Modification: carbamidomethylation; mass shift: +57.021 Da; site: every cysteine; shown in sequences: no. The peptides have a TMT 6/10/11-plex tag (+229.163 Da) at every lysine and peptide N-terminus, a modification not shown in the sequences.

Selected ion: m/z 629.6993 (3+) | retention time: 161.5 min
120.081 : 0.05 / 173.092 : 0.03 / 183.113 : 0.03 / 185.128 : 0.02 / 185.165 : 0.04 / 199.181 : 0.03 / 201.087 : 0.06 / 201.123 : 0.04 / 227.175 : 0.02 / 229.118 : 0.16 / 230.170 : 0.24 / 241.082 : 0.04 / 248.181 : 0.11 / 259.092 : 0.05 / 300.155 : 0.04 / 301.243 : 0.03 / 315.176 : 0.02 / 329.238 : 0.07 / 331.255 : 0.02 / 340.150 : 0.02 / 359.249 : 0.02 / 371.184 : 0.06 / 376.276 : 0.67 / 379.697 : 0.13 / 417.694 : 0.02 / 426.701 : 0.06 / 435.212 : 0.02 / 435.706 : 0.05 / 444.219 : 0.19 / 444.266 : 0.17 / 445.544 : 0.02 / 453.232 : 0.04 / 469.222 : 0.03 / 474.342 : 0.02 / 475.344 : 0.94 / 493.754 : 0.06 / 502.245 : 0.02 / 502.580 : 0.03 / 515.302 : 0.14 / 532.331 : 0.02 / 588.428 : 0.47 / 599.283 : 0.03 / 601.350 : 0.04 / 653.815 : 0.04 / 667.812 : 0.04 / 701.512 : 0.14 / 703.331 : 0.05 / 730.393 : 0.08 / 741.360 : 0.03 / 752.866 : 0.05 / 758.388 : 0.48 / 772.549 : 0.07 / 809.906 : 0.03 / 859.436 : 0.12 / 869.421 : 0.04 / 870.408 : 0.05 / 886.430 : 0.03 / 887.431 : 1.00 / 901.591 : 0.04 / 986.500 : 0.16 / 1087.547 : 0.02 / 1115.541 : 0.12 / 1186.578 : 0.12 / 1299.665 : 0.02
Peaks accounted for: EA-CO internal = 173.092, AL internal = 185.128, LI-CO internal = 199.181, EA internal = 201.087, EV-CO internal = 201.123, LI internal = 227.175, EV internal = 229.118, tag ion = 230.170, EE-H2O internal = 241.082, EE internal = 259.092, VEA internal = 300.155, a1 = 301.243, b1 = 329.238, y1-NH3 = 359.249, y1 = 376.276, b2 = 444.266, y2 = 475.344, b3 = 515.302, y3 = 588.428, y4 = 701.512, a5 = 730.393, b5-NH3 = 741.360, b5 = 758.388, y5 = 772.549, a6 = 859.436, b6-H2O = 869.421, b6-NH3 = 870.408, b6 = 887.431, y6 = 901.591, b7 = 986.500, a8 = 1087.547, b8 = 1115.541, b9 = 1186.578, b10 = 1299.665
First choice: VDANEEVEALIVK
Assignment confidence: 99%
Mods: only the fixed ones; Molecular formula: C78[13C]8H145N17[15N]2O27; Theoretical neutral mass: 1886.0766 Da; Matched intensity: 81%; Bond coverage: 11 of 12; Organism: Homo sapiens; Order taken from the database: N4-E5

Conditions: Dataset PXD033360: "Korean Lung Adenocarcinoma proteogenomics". organism=Homo sapiens. Sample details: material: lung tissue; clinical group: never-smoker lung adenocarcinoma without EGFR or ALK alteration; extract: tryptic peptides, high-pH reversed-phase fraction, global proteome; fraction: 2. The proteins were cleaved with trypsin. Setup: Q Exactive, HCD.